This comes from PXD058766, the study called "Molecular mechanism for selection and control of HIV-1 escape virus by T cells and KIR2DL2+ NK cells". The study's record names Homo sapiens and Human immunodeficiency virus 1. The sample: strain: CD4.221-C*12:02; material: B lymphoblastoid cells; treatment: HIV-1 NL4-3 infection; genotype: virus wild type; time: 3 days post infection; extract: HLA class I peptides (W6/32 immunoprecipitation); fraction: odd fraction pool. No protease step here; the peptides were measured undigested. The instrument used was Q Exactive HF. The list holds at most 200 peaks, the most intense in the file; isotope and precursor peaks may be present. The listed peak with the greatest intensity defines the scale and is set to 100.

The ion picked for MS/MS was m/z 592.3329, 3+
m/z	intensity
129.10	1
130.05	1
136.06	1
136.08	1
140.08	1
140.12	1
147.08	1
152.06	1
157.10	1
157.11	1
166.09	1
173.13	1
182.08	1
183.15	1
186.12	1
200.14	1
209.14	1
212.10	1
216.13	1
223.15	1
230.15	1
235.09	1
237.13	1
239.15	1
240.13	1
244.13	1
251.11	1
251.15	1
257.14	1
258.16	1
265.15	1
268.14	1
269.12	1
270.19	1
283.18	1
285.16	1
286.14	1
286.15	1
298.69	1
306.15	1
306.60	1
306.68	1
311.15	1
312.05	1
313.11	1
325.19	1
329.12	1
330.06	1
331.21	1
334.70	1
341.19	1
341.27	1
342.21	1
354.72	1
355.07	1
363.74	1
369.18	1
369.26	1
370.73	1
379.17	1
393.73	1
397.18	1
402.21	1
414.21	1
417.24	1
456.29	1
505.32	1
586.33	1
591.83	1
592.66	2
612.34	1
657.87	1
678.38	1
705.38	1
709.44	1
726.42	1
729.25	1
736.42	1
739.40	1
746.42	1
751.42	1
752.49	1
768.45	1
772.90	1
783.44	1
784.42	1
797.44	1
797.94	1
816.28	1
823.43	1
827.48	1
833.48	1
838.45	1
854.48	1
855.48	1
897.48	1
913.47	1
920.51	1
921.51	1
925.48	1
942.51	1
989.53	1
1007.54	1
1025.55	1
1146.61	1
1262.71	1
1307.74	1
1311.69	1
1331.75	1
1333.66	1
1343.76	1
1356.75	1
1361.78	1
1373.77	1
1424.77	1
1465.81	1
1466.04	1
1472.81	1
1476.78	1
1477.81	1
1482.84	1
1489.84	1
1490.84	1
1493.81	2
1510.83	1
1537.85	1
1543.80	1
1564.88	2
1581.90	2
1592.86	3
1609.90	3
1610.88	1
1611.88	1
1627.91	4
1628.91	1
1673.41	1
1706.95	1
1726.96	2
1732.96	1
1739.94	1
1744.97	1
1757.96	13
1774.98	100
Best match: (ac)-SRQVVRSSKFRHVF (possible)
Neutral mass: 1773.977 Da
Fragment ions: 130.05 = b1, 166.09 = y1, 257.14 = b4^2, 258.16 = a2, 265.15 = y2, 268.14 = b2-18, 269.12 = b2-17, 286.15 = b2, 306.68 = b5^2, 397.18 = b3-17, 402.21 = y3, 414.21 = b3, 417.24 = y6^2, 586.33 = p-18^3, 612.34 = b5, 678.38 = b11-18^2, 705.38 = y5, 736.42 = y12-18^2, 751.42 = b6-17, 768.45 = b6, 827.48 = a7, 833.48 = y6, 838.45 = b7-17, 855.48 = b7, 920.51 = y7, 921.51 = y7 iso1, 925.48 = b8-17, 942.51 = b8, 989.53 = y8-18, 1007.54 = y8, 1146.61 = y9-17, 1262.71 = y10, 1343.76 = y11-18, 1356.75 = b11-17, 1361.78 = y11, 1373.77 = b11, 1472.81 = y12-17, 1482.84 = a12, 1489.84 = y12, 1490.84 = y12 iso1, 1493.81 = b12-17, 1510.83 = b12, 1581.90 = a13, 1592.86 = b13-17, 1609.90 = b13, 1627.91 = y13-18, 1628.91 = y13-18 iso1, 1774.98 = p